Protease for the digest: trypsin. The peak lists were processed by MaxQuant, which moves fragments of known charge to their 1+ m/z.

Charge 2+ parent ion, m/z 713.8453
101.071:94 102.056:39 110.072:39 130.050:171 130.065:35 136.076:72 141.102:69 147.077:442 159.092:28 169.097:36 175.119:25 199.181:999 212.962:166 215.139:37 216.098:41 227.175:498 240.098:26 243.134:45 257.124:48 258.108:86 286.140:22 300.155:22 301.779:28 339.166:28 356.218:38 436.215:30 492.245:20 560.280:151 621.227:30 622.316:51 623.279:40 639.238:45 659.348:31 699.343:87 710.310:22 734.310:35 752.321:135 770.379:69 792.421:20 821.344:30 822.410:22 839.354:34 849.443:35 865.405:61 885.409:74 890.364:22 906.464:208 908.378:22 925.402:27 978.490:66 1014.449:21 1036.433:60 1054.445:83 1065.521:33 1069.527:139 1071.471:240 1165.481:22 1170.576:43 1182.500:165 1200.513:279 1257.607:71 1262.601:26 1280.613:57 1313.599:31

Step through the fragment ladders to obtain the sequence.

For precursor m/z 713.8453 and charge 2+: neutral mass 1425.676 Da.

y-ion series, C-terminus onward, starting at 19.018 (water plus a proton):
y1 147.077: +128.059 = Q
y ion 699.343: +552.266 = residues left unassigned
y ion 770.379: +71.036 = A
y ion 885.409: +115.030 = D
y ion 1014.449: +129.040 = E
y ion 1071.471: +57.022 = G
y ion 1200.513: +129.042 = E
y ion 1313.599: +113.086 = L/I
MH+ minus the last y ion: 113.08 = L/I

b series, N-terminal end first, starting from the mass of a proton (1.007):
b2 227.175: +226.168 = tentatively L/I + L/I
b3 356.218: +129.043 = E
b ion 865.405: +509.187 = residues left unassigned
b ion 978.490: +113.085 = L/I
b ion 1065.521: +87.031 = S
b ion 1280.613: +215.092 = a gap that fits N + T, or Q + S (order open)
Mass difference, last b ion to MH+ minus H2O: 128.06 = Q

The complement of y 699.343 lies 137.06 from b 865.405: H

Sequence with mass gaps: LLEGEDAHLS[215.092]Q. Each L may be isoleucine.

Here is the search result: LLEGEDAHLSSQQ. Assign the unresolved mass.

SQ accounts for the 215.092 gap (calc. 215.091).
Whole peptide: calculated 1425.674 Da, measured 1425.676.

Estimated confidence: secure, 99%
Identified fragments: immonium Q at 101.071 | immonium E at 102.056 | immonium H at 110.072 | y1-NH3 at 130.050 | y1 at 147.077 | a2 at 199.181 | int(LE-CO) at 215.139 | int(SQ) at 216.098 | b2 at 227.175 | int(LE) at 243.134 | y2-H2O at 257.124 | y2-NH3 at 258.108 | int(LEG) at 300.155 | b3 at 356.218 | y6 at 699.343 | y7 at 770.379 | b8 at 865.405 | y8 at 885.409 | b9 at 978.490 | y9 at 1014.449 | y10-NH3 at 1054.445 | b10 at 1065.521 | y10 at 1071.471 | y11-H2O at 1182.500 | y11 at 1200.513 | b12-H2O at 1262.601 | b12 at 1280.613 | y12 at 1313.599